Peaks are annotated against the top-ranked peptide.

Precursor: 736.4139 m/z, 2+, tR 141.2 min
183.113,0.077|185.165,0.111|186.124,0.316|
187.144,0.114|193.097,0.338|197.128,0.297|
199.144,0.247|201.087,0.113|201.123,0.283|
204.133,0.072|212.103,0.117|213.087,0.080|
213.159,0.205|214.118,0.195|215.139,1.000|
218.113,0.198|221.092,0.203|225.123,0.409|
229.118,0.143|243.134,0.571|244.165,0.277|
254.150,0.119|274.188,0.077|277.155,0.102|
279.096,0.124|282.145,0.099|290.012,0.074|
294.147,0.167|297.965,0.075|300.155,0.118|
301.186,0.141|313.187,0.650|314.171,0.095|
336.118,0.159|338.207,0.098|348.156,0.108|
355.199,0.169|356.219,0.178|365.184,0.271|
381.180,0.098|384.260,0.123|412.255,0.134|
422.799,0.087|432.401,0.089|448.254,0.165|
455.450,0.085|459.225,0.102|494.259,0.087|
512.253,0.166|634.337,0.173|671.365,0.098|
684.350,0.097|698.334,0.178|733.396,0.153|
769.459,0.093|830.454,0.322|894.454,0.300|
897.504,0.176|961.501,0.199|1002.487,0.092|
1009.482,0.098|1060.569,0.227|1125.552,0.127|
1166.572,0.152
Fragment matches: 244.17 (y2), 733.40 (y6), 961.50 (y8), 1060.57 (y9), 199.14 (b2), 313.19 (b3), 412.26 (b4), 355.20 (y3-NH3), 897.50 (y8-CH4SO), 384.26 (a4)
Possible peptides:
#1 VVNVVDLM[+15.9949]TLQPK (prob. 0.99)
Mods: oxidation on M8
Calculated mass: 1470.8116 Da
Precursor mass error: +1.1 ppm
Matched intensity: 20%
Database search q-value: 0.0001
Species: Chlorobaculum tepidum
Neutral mass: 1470.813 Da
Further peaks fit a co-eluting peptide: ELGYDPVWFAM[+15.9949]K [z=2] - 243.13 (b2), 294.15 (y2), 300.16 (b3), 365.18 (y3), 512.25 (y4), 698.33 (y5), 894.45 (y7), 1009.48 (y8)

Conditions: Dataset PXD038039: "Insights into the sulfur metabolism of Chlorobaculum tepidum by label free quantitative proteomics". Sample source (organism): Chlorobaculum tepidum TLS. Sample details: material: whole cell lysate; time: 40 hours post incubation. Proteolysis: trypsin. Fragmentation by HCD.